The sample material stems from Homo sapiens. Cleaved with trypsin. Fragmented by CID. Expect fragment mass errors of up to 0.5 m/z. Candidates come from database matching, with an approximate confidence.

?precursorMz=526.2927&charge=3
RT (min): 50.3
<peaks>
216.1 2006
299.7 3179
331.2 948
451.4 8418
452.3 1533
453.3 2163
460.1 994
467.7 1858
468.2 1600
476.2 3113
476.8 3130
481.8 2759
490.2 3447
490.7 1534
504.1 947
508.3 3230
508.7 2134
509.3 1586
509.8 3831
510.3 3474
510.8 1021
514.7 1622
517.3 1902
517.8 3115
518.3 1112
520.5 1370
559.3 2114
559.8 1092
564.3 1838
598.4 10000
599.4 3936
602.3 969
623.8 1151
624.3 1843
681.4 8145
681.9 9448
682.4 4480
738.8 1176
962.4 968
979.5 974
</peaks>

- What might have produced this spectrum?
  TNDEVIHGIFK[+304.2071]
Confidence in the match: secure

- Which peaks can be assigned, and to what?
  451.4 y1 | 598.4 y2 | 299.7 y2++ | 453.3 y5++ | 509.8 y6++ | 559.8 y7++ | 624.3 y8++ | 681.9 y9++ | 738.8 y10++ | 216.1 b2 | 331.2 b3 | 460.1 b4 | 979.5 b9 | 490.2 b9++ | 564.3 b10++ | 520.5 prec-H2O+++ | 452.3 y1 isotope | 599.4 y2 isotope

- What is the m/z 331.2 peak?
  The ion b3 gives the peak at m/z 331.2; it corresponds to the first 3 residues (TND), charge 1+.

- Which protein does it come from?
  Transportin-3 (TNPO3, Q9Y5L0), residues 356 to 366.